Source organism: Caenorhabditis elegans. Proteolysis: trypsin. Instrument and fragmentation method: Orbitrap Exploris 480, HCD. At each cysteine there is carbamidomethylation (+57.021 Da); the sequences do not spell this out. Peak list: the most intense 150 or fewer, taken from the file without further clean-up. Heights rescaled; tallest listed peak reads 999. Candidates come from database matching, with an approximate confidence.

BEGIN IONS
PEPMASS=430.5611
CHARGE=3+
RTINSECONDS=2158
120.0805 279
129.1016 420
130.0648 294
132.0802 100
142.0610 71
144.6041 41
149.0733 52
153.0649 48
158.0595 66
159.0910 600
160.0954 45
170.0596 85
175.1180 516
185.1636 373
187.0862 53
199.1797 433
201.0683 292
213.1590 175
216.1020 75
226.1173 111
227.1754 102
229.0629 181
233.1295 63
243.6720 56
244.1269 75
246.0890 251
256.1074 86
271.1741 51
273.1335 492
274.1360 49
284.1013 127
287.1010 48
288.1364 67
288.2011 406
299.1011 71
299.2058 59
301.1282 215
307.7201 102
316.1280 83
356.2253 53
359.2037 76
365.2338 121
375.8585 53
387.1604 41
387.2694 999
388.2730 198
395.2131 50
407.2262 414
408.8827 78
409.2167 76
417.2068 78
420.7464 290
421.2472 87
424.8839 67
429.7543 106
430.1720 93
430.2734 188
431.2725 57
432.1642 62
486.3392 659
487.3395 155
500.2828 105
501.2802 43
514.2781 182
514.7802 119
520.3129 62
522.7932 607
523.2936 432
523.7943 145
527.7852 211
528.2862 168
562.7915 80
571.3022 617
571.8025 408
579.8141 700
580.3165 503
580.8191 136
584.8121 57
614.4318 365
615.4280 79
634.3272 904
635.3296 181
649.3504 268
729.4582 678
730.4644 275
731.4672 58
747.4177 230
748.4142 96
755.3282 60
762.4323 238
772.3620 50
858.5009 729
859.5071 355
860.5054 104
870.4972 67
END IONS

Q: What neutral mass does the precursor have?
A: A neutral mass of 1288.661 Da follows from (m/z − 1.00728) × 3.

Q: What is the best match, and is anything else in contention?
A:
1. MNWEDKVVIR	very high

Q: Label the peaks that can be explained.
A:
mz,ion
144.6041,y2^2
159.0910,imm. W
160.0954,imm. W isotope
175.1180,y1
185.1636,int. VI-CO
213.1590,int. VI
229.0629,b2-NH3
243.6720,y4^2
244.1269,int. DK
246.0890,b2
271.1741,y2-NH3
273.1335,int. NW-CO
274.1360,int. NW-CO isotope
288.2011,y2
299.2058,y5-NH3^2
301.1282,int. NW
307.7201,y5^2
316.1280,int. WE
356.2253,y6-H2O^2
365.2338,y6^2
387.2694,y3
388.2730,y3 isotope
420.7464,y7-H2O^2
421.2472,y7-H2O^2 isotope
424.8839,parent-NH3^3
430.1720,int. NWE
432.1642,b3
486.3392,y4
487.3395,y4 isotope
514.2781,y8-NH3^2
514.7802,y8-NH3^2 isotope
522.7932,y8^2
523.2936,y8^2 isotope
523.7943,y8^2 2nd isotope
571.3022,y9-NH3^2
571.8025,y9-NH3^2 isotope
579.8141,y9^2
580.3165,y9^2 isotope
580.8191,y9^2 2nd isotope
614.4318,y5
729.4582,y6
730.4644,y6 isotope
731.4672,y6 2nd isotope
858.5009,y7
859.5071,y7 isotope
860.5054,y7 2nd isotope

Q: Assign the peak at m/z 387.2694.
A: The ion at m/z 387.2694 is y3, corresponding to the last 3 residues (VIR), charge 1+.

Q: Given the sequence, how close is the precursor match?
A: Since the calculated m/z is 430.5605, the error works out to +1.3 ppm.